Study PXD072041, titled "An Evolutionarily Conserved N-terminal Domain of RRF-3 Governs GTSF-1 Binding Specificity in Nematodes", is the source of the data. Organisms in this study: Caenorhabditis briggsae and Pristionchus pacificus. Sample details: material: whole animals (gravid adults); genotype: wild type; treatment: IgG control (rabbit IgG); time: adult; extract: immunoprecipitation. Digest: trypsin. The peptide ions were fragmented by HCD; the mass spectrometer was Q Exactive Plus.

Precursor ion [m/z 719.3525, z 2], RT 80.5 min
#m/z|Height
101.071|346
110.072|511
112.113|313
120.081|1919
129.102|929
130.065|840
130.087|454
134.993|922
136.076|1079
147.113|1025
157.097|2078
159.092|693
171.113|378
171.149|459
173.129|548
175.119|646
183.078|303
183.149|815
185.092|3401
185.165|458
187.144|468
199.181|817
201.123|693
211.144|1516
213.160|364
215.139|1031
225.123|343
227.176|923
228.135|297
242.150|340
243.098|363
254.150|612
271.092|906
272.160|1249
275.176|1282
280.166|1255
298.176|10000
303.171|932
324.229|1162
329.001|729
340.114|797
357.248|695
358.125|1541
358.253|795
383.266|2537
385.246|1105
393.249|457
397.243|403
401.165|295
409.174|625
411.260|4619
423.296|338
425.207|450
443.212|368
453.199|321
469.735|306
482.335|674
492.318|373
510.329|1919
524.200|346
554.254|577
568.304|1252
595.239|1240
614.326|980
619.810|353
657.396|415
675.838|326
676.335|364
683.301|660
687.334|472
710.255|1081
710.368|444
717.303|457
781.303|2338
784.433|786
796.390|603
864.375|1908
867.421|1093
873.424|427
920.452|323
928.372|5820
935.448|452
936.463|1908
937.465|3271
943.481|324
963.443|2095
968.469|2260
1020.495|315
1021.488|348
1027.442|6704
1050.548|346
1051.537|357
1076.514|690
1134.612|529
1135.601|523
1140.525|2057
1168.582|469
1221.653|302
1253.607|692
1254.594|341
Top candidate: SPLIVFADADM[+15.9949]DK
ID confidence: almost certain
Mods: oxidation on M11; Elemental formula: C63H100N14O22S; Error: +3.3 ppm; Organism: Pristionchus pacificus; Precursor neutral mass: 1436.690 Da; Order taken from the database: A7-D8, M11-D12
Peak identities:
120.081	imm. F
129.102	y1-H2O
130.087	y1-NH3
147.113	y1
157.097	a2
183.149	PL-CO internal
185.092	b2
185.165	IV-CO internal
199.181	LI-CO internal
211.144	PL internal
213.160	IV internal
227.176	LI internal
280.166	b3-H2O
298.176	b3
324.229	PLI internal
383.266	a4
393.249	b4-H2O
409.174	y3
411.260	b4
423.296	PLIV internal
482.335	a5
492.318	b5-H2O
510.329	b5
524.200	y4
595.239	y5
657.396	b6
675.838	y12++
676.335	y12++ isotope
717.303	y7-CH4SO
781.303	y7
864.375	y8-CH4SO
928.372	y8
963.443	y9-CH4SO
1027.442	y9
1140.525	y10
1253.607	y11